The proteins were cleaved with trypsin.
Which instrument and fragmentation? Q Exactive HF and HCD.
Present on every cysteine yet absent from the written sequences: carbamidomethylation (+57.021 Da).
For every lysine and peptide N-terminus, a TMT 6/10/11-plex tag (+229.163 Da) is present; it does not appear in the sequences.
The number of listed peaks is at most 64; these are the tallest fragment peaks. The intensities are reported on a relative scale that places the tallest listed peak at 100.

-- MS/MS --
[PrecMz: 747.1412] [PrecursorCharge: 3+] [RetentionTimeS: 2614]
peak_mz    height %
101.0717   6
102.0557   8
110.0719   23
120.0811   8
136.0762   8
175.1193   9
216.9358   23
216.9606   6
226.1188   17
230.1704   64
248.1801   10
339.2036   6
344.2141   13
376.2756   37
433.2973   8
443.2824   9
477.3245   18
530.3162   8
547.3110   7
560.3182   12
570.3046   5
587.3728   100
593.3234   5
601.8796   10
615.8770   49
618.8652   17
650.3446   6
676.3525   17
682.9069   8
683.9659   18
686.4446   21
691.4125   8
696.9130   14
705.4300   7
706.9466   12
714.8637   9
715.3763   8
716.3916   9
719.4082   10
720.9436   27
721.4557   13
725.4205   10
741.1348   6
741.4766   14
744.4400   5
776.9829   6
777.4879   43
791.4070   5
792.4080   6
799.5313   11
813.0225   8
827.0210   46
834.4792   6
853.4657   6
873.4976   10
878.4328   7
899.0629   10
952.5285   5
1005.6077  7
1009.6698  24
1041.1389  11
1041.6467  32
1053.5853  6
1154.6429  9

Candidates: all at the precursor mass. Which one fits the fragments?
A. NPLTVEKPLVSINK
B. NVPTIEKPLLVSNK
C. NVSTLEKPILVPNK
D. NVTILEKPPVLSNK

NVSTLEKPILVPNK, candidate C. The matched b and y ions number 2 for A, 4 for B, 16 for C and 4 for D.

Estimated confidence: very high
Assigned peaks:
376.2756 y1
587.3728 y3
686.4446 y4
799.5313 y5
1009.6698 y7
683.9659 y8^2
899.0629 y12^2
344.2141 b1
443.2824 b2
530.3162 b3
744.4400 b5
873.4976 b6
615.8770 b7^2
720.9436 b9^2
777.4879 b10^2
827.0210 b11^2
741.1348 p-H2O^3
741.4766 p-NH3^3
102.0557 Imm-E
230.1704 cleaved tag